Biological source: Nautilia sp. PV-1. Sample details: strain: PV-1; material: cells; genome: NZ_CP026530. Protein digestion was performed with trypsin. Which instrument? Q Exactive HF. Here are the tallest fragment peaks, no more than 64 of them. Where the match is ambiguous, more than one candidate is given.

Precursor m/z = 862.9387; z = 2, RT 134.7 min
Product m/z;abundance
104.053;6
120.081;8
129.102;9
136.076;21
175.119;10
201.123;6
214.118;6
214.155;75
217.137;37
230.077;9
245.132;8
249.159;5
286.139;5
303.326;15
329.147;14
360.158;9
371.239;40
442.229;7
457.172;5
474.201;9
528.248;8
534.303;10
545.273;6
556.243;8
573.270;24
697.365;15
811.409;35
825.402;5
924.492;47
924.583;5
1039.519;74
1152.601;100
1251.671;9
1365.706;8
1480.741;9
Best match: MLDNVIDLNYYPVR
Estimated confidence: 99%
PTMs: none
Formula: C78H121N19O23S
Theoretical neutral mass: 1723.8603 Da
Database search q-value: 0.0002
Peak identities: 104.053 imm. M, 136.076 imm. Y, 175.119 y1, 214.118 internal NV, 217.137 a2, 230.077 internal DN, 245.132 b2, 329.147 internal DNV, 360.158 b3, 371.239 y3, 442.229 internal LDNV, 457.172 b4-NH3, 474.201 b4, 534.303 y4, 545.273 a5, 556.243 b5-NH3, 573.270 b5, 697.365 y5, 811.409 y6, 924.492 y7, 1039.519 y8, 1152.601 y9, 1251.671 y10, 1365.706 y11, 1480.741 y12